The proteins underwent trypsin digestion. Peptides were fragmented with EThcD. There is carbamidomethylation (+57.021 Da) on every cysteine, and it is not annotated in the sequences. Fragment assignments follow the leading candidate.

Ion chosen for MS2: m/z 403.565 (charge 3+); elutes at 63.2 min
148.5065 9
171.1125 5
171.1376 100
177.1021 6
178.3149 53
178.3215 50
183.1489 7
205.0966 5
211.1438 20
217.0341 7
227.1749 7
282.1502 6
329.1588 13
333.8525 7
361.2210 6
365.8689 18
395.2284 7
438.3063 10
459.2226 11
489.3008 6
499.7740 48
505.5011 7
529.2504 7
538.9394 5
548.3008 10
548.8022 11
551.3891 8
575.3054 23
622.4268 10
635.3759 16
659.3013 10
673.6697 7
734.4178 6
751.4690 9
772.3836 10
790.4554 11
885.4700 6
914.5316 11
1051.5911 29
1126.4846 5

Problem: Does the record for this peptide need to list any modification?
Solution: No reportable modification.

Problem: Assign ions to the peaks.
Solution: 499.7740: y8(2+), 548.3008: y9(2+), 365.8689: y9(3+), 459.2226: z3, 659.3013: z5, 772.3836: z6, 885.4700: z7, 211.1438: b2, 438.3063: c4, 551.3891: c5, 622.4268: c6, 751.4690: c7, 914.5316: c8, 1051.5911: c9, 329.1588: y5-18(2+), 183.1489: a2, 548.8022: y9(2+) iso1

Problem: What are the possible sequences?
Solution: LPPLLAEYHR - 99%